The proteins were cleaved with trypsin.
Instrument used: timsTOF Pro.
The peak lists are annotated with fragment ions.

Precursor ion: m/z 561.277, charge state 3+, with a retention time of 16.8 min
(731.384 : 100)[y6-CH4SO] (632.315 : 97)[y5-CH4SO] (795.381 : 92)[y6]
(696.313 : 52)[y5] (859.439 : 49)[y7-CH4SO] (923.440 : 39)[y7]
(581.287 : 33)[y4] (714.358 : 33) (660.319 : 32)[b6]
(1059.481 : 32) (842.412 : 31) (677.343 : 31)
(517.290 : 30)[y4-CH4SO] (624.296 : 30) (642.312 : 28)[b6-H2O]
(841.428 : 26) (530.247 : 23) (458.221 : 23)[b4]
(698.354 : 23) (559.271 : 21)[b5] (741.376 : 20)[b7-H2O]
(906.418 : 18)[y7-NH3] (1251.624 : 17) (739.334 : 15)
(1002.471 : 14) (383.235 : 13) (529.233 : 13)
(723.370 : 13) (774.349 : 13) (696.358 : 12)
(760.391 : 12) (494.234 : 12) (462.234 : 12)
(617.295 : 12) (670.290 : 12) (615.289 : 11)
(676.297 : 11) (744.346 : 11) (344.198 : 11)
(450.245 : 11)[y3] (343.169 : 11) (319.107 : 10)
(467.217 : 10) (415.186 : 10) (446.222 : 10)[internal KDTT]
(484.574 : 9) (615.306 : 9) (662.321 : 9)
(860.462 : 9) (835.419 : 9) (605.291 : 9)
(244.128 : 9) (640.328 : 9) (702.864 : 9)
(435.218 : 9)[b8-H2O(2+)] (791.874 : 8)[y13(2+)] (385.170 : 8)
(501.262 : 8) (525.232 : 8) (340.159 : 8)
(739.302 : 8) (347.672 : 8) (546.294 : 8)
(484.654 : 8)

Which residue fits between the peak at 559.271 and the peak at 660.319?
Measured gap 101.048 versus residue mass 101.048: a match to threonine (T).

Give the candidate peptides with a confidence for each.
{"VDKDTTVQVDMM(ox)KR": 0.90, "VDKDTTVQVDM(ox)MKR": 0.05}
Localization is not certain.

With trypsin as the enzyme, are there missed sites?
It contains 2, located after K3 and K13.